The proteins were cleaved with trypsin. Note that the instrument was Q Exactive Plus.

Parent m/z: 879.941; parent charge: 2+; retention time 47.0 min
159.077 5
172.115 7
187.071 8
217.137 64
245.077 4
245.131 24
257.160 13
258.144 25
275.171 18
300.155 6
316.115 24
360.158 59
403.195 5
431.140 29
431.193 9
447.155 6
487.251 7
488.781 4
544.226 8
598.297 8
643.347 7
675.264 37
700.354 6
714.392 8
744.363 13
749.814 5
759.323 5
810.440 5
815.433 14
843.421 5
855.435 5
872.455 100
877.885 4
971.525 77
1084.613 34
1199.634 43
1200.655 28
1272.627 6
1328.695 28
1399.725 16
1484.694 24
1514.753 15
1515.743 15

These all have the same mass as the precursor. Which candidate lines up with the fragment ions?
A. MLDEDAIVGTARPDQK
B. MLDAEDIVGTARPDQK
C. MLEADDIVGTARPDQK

B: MLDAEDIVGTARPDQK.

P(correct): 99%
Marked peaks:
y2	275.171
y4	487.251
y5	643.347
y6	714.392
y7	815.433
y8	872.455
y9	971.525
y10	1084.613
y11	1199.634
y12	1328.695
y13	1399.725
y13++	700.354
y14	1514.753
b2	245.131
b3	360.158
b4	431.193
b6	675.264
b12	1272.627
b14	1484.694
y2-H2O	257.160
y2-NH3	258.144
y8-NH3	855.435
a2	217.137
GT internal	159.077
DA internal	187.071
ED internal	245.077
LDA internal	300.155
DAE internal	316.115
DAED internal	431.140
y14 M+1	1515.743